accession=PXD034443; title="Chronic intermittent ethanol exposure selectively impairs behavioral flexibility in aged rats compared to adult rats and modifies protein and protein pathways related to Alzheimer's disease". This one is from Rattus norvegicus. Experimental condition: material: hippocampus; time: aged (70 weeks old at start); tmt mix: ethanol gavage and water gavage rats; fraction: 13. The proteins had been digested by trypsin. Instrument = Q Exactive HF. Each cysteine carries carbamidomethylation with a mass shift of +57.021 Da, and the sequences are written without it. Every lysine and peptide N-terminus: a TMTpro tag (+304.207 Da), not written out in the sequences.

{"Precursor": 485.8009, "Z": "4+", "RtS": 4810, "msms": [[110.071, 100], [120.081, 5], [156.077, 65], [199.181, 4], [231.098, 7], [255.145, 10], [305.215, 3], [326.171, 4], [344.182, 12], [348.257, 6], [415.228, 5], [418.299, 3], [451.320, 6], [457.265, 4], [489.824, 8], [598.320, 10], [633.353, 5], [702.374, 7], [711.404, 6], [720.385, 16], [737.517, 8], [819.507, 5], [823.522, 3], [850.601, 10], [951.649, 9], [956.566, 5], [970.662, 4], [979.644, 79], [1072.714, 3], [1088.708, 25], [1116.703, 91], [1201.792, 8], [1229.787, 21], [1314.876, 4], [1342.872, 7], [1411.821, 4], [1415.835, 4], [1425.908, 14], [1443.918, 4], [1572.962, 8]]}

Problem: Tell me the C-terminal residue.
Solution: It is histidine (H).

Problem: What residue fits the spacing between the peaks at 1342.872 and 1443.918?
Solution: The peaks are 101.046 apart, matching threonine (T) with residue mass 101.048.

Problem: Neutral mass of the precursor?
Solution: Computed: 1939.174 Da. Method: (m/z − 1.00728) × 4.

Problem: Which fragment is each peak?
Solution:
| m/z | ion |
|---|---|
| 110.07 | Imm-H |
| 156.08 | y1 |
| 231.10 | int. TE |
| 255.15 | y2 |
| 305.22 | whole tag |
| 326.17 | int. ITE-H2O |
| 344.18 | int. ITE |
| 457.27 | int. LITE |
| 598.32 | y5 |
| 711.40 | y6 |
| 737.52 | b1 |
| 850.60 | b2 |
| 951.65 | a3 |
| 979.64 | b3 |
| 1088.71 | a4 |
| 1116.70 | b4 |
| 1201.79 | a5 |
| 1229.79 | b5 |
| 1314.88 | a6 |
| 1342.87 | b6 |
| 1425.91 | b7-H2O |
| 1443.92 | b7 |
| 1572.96 | b8 |

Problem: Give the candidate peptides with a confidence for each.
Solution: {"KLEHLITELVH": "high, 99%"}

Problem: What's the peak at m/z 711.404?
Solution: The peak at m/z 711.404 is the ion y6, which here means the last 6 residues (ITELVH), charge 1+.

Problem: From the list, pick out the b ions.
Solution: b1, b2, b3, b4, b5, b6, b7 and b8.

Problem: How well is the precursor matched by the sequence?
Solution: The deviation from the calculated m/z of 485.8011 is -0.4 ppm.

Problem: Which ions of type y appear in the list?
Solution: y1, y2, y5 and y6.